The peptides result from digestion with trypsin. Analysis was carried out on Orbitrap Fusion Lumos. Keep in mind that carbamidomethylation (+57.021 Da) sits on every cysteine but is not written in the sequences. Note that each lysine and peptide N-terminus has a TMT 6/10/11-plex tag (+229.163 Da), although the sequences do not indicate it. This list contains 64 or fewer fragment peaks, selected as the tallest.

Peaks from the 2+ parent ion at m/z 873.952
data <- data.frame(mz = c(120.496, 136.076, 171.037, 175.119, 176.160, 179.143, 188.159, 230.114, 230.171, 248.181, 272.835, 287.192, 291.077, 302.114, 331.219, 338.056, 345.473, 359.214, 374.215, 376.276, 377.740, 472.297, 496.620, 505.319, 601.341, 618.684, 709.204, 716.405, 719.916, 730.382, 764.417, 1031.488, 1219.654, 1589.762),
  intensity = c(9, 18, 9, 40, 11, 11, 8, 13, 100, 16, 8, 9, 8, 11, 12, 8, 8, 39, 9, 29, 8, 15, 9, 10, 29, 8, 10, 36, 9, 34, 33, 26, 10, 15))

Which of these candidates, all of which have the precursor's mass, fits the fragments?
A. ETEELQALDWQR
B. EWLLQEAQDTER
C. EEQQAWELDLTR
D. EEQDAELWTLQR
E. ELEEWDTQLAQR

Final answer: E, ELEEWDTQLAQR.

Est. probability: 99%
Fragment assignments: 175.119 (y1), 230.171 (intact tag), 331.219 (a1), 359.214 (b1), 374.215 (y3), 472.297 (b2), 601.341 (b3), 716.405 (y6), 730.382 (b4), 1031.488 (b6)